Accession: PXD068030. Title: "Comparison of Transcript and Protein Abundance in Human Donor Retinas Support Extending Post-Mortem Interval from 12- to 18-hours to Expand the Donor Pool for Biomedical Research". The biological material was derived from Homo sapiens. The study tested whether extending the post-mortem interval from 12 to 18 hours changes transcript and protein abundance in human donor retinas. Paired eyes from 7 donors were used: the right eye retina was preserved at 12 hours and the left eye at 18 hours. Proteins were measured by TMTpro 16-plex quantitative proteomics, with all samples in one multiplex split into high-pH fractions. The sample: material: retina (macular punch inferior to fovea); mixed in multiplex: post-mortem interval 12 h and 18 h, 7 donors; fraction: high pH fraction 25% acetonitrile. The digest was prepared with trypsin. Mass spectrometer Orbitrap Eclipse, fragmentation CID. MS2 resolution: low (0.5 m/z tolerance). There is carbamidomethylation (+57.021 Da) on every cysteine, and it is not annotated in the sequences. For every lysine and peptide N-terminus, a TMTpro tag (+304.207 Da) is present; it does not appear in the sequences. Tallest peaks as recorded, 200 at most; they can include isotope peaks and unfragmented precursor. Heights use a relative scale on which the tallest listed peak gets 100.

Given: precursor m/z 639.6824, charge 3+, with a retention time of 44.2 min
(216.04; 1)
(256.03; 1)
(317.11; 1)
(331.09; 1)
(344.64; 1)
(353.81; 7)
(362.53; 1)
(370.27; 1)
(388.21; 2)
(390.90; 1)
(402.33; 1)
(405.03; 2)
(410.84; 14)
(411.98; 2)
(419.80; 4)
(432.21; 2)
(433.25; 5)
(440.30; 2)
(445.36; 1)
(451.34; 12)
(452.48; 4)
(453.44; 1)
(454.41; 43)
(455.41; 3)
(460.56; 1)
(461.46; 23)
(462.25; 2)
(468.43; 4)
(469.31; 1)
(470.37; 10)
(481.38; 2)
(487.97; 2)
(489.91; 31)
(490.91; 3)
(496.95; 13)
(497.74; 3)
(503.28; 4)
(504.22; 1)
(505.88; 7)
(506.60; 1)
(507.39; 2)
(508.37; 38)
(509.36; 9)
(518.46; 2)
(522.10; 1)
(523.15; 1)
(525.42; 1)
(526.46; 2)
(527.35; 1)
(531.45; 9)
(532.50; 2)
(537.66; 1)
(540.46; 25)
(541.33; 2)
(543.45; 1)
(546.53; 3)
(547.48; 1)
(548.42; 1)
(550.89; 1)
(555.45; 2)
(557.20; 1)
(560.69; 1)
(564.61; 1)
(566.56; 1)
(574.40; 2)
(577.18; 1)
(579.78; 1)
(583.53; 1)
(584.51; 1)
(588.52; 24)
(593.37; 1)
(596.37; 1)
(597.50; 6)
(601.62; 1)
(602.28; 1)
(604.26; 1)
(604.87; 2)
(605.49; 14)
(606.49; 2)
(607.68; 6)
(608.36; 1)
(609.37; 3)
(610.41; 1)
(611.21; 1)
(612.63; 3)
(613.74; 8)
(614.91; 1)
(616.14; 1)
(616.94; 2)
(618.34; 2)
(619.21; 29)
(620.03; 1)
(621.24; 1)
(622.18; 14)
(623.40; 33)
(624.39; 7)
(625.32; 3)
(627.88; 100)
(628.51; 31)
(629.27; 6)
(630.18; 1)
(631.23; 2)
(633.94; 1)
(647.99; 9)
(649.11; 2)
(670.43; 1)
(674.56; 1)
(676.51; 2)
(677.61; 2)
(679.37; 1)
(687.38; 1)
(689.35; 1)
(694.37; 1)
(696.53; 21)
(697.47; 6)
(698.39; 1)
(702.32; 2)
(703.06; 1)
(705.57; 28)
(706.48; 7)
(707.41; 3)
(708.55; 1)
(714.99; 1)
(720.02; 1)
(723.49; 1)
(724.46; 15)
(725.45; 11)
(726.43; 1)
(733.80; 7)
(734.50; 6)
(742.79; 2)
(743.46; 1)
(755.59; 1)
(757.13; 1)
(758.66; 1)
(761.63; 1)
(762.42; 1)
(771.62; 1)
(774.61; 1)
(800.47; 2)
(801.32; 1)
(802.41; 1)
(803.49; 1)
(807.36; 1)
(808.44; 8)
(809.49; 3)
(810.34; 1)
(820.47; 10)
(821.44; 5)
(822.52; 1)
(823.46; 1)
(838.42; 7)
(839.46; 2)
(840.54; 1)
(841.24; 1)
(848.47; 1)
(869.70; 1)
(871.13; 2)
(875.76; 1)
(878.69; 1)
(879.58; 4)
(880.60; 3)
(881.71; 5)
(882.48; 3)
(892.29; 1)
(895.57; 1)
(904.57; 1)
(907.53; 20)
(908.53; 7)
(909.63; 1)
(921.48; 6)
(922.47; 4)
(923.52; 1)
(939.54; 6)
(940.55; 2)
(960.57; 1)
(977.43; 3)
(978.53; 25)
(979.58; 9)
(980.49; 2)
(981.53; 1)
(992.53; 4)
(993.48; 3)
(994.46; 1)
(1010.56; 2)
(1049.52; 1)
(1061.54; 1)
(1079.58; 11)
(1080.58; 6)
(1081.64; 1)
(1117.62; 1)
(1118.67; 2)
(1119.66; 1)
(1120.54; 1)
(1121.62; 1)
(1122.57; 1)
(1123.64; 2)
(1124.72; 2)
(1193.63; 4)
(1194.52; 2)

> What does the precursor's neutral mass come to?
By the relation M = (m/z − 1.00728) × 3, M is 1916.025 Da.

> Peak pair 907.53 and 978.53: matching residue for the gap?
The peaks are 71.00 apart, matching alanine (A) with residue mass 71.04.

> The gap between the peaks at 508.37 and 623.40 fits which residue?
Subtraction gives 115.03, which matches the residue mass of aspartate (D) (115.03).

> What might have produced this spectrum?
QGFGNVATNTDGK
ID confidence: confident, 99%
Other candidates: none

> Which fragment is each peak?
| m/z | ion |
|---|---|
| 419.80 | y5++ |
| 433.25 | b1 |
| 451.34 | y1 |
| 452.48 | y1 M+1 |
| 454.41 | b6++ |
| 461.46 | y6-H2O++ |
| 470.37 | y6++ |
| 489.91 | b7++ |
| 496.95 | y7-H2O++ |
| 505.88 | y7++ |
| 508.37 | y2 |
| 509.36 | y2 M+1 |
| 531.45 | b8-H2O++ |
| 540.46 | b8++ |
| 588.52 | b9-H2O++ |
| 597.50 | b9++ |
| 609.37 | a3 |
| 623.40 | y3 |
| 624.39 | y3 M+1 |
| 647.99 | b10++ |
| 696.53 | b11-H2O++ |
| 705.57 | b11++ or y11-H2O++ |
| 724.46 | y4 |
| 808.44 | b5 |
| 809.49 | b5 M+1 |
| 820.47 | y5-H2O |
| 838.42 | y5 |
| 839.46 | y5 M+1 |
| 907.53 | b6 |
| 908.53 | b6 M+1 |
| 921.48 | y6-H2O |
| 939.54 | y6 |
| 940.55 | y6 M+1 |
| 978.53 | b7 |
| 979.58 | b7 M+1 |
| 992.53 | y7-H2O |
| 993.48 | y7-H2O M+1 |
| 1010.56 | y7 |
| 1079.58 | b8 |
| 1080.58 | b8 M+1 |
| 1193.63 | b9 |
| 1194.52 | b9 M+1 |

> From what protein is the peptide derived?
Fibrinogen beta chain (FGB, P02675), residues 301 to 313.

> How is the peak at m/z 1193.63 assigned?
At m/z 1193.63: b9, corresponding to the first 9 residues (QGFGNVATN), charge 1+.